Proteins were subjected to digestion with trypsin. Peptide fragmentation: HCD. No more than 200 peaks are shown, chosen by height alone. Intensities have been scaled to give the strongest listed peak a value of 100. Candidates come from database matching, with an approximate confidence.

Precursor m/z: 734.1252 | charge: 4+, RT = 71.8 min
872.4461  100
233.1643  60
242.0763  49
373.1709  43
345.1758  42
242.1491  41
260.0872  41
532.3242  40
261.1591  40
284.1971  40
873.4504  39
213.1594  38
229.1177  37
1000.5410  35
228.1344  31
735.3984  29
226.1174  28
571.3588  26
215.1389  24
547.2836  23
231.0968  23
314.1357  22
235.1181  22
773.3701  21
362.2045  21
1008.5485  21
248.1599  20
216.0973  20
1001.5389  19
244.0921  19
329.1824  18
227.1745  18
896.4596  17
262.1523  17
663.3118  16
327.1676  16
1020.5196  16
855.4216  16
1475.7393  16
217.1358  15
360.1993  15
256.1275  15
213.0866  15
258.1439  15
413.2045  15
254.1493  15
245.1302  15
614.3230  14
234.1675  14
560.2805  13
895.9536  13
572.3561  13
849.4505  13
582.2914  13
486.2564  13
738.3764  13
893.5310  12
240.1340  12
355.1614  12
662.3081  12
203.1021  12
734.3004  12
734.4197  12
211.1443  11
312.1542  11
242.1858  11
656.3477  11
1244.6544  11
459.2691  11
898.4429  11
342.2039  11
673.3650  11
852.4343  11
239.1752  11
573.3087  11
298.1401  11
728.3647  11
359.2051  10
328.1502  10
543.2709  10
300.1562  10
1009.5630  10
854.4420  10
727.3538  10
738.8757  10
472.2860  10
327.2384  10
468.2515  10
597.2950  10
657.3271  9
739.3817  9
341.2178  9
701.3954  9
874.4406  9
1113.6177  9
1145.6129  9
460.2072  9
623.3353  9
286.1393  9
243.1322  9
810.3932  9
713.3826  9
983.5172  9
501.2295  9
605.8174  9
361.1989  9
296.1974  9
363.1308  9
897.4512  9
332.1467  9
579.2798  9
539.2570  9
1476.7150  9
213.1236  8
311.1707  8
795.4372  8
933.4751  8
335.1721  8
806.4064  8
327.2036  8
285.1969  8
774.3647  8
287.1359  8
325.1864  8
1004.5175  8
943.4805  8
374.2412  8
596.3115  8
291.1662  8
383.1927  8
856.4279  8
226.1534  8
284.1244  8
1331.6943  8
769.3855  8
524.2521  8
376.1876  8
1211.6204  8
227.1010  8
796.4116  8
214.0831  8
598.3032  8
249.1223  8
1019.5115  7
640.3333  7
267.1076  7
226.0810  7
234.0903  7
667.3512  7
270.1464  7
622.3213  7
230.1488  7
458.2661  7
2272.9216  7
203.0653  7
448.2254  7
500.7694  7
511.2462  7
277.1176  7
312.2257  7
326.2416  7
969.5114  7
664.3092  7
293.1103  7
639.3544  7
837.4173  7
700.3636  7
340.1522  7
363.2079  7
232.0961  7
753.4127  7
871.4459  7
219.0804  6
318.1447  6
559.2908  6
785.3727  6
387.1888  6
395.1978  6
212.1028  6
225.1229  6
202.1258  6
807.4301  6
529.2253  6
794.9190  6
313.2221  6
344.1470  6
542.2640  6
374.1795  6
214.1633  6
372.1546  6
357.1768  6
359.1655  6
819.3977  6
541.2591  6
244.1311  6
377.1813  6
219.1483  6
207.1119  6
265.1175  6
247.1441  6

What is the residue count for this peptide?
Length: 29 residues.

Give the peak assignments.
y2 +TK 248.16, y3 +N 362.20, y5 +NA 547.28, y6 +D 662.31, y8 +PI 872.45, y9 +K 1000.54, y9^2 500.77, y10 +I 1113.62, y11 +M 1244.65, y12 +S 1331.69, y14 +GS 1475.74, y14^2 738.38, y15^2 +I 794.92, y16^2 +D 852.43, y17^2 +S 895.95, y25^3 854.44, b3 +GSD 260.09, b4 +I 373.17, b5 +L 486.26, b6 +G 543.27, b7 +A 614.32, b8 +V 713.38, b10 +TE 943.48, y2-H2O 230.15, y3-NH3 345.18, y8-NH3 855.42, y9-NH3 983.52, b3-H2O 242.08, b4-H2O 355.16, b5-H2O 468.25, b7-H2O 596.31, b9-H2O 796.41, a3 232.10, int(GAV) 228.13, int(IGS-H2O) 240.13, int(LGA) 242.15, int(IGS) 258.14, int(ILG) 284.20, int(DIG) 286.14, int(ANT) 287.14, int(TET-H2O) 314.14, int(GAVT) 329.18, int(TET) 332.15, int(LGAV) 341.22, int(DIL) 342.20, int(GSSM) 363.13, y3 iso1 363.21, y14^2 iso1 738.88, y14^2 iso2 739.38, y8-NH3 iso1 856.43, y8 iso1 873.45, y17^2 iso1 896.46, y9 iso1 1001.54

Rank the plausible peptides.
GSDILGAVTETVSDIGSSMIKPIDNANTK
Match confidence: near certain

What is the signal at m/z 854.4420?
Peak m/z 854.4420 -> y25^3: the last 25 residues (LGAVTETVSDIGSSMIKPIDNANTK), charge 3+.

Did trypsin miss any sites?
No missed sites.